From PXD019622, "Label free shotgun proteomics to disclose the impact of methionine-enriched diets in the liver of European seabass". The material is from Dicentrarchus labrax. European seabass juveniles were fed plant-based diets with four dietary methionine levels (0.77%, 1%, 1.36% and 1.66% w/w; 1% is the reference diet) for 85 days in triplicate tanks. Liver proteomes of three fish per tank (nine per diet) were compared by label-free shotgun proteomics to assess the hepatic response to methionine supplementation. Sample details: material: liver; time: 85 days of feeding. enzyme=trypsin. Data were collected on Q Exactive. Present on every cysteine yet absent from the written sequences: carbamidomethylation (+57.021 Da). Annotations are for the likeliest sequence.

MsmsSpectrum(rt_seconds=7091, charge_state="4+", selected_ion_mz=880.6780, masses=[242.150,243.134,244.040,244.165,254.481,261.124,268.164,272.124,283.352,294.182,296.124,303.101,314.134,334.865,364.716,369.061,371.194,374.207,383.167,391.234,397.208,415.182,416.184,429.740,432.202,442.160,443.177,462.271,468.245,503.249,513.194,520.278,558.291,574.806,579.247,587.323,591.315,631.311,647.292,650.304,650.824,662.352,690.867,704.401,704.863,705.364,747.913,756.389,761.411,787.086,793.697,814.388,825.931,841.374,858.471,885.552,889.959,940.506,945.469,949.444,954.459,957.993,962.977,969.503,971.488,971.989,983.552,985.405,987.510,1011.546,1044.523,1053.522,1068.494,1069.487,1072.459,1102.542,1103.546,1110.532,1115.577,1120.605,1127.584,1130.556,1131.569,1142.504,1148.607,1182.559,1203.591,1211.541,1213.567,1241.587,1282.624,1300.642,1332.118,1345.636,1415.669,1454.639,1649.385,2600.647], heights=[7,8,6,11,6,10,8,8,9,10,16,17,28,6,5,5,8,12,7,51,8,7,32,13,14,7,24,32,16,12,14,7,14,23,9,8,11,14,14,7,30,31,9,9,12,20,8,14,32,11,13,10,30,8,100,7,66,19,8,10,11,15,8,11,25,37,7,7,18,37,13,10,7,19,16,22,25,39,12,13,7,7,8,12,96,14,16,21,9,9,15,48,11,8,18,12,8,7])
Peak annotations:
- 858.471: y8
- 1148.607: b10
- 889.959: b15^2
- 391.234: y3
- 1300.642: y12
- 1110.532: b18^2
- 1011.546: b9
- 971.989: b16^2+i
- 462.271: y4
- 662.352: y6
- 650.824: y12^2
- 825.931: b14^2
- 314.134: internal DPT
- 971.488: b16^2
- 1103.546: y10+i
- 443.177: internal PTDE
- 574.806: b10^2
- 1102.542: y10
- 705.364: b12^2+i
- 940.506: b8
- 1415.669: y13
- 987.510: y9
- 468.245: internal PVAEA
- 1203.591: y11
- 296.124: internal DPT-18
- 1282.624: y12-18
- 756.389: b6
- 631.311: internal PYLEQ
- 429.740: y8^2
- 1120.605: a10
- 374.207: y3-17
- 503.249: internal PYLE
- 704.863: b12^2
- 969.503: y9-18
- 591.315: y5
- 261.124: internal PY
- 294.182: y2
- 371.194: internal LEQ
- 268.164: internal PVA
- 243.134: internal IE
- 1131.569: b10-17
- 272.124: internal AEA
- 962.977: b16-17^2
- 397.208: internal EPVA
- 983.552: a9
- 442.160: internal YYD
Candidate sequences:
- RIEVEEALAHPYLEQYYDPTDEPVAEAPFK, probability 99%
PTMs: none | Intensity explained: 66% | Cleavages seen: 19 of 29 | Protein match: Mitogen-activated protein kinase (mapk1, A0A8C4IJE7) | Protein positions: 329-358 | Precursor neutral mass: 3518.683 Da | Order taken from the database: R1-E6, A7-L8, P11-Y12, L13-E14, P23-V24, F29-K30